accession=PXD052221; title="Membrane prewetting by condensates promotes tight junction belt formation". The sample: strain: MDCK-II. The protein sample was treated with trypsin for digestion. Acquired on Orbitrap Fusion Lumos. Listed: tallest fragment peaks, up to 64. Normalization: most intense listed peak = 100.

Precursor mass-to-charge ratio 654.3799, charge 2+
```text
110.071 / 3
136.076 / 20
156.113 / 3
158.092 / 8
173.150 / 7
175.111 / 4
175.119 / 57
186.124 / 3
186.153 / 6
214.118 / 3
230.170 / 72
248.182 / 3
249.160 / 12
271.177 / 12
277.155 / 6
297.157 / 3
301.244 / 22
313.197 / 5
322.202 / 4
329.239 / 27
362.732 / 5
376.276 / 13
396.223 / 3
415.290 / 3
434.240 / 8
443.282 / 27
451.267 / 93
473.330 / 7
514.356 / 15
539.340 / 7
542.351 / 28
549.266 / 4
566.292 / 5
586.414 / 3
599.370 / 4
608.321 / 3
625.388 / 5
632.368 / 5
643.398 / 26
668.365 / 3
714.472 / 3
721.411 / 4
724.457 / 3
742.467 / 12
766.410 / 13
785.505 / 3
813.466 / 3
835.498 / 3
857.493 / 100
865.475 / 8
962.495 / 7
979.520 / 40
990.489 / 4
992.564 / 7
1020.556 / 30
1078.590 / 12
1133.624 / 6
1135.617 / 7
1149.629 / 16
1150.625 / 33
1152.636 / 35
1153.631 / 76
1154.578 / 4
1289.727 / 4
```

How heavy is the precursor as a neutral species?
Neutral mass = 2 × (m/z − 1.00728) = 1306.745 Da.

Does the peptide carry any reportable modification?
Yes. Modification(s): a TMT 6/10/11-plex tag on the N-terminus.

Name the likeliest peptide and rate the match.
1. [TMT6plex]-VNVTVDYIR, secure

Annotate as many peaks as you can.
175.119: y1
451.267: y3
566.292: y4
766.410: y6
865.475: y7
979.520: y8
329.239: b1
443.282: b2
542.351: b3
643.398: b4
742.467: b5
857.493: b6
1020.556: b7
158.092: y1-NH3
271.177: y2-NH3
434.240: y3-NH3
549.266: y4-NH3
962.495: y8-NH3
625.388: b4-H2O
724.457: b5-H2O
301.244: a1
415.290: a2
514.356: a3
714.472: a5
992.564: a7
186.124: int. NV-CO
214.118: int. NV
249.160: int. YI-CO
277.155: int. YI
136.076: imm. Y
230.170: intact tag

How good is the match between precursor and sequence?
Calculated m/z: 654.3797; error: +0.3 ppm.

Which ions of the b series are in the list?
b1, b2, b3, b4, b5, b6 and b7.

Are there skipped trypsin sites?
No missed sites.

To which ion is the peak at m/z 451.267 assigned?
What appears at m/z 451.267 is y3, namely the last 3 residues (YIR), charge 1+.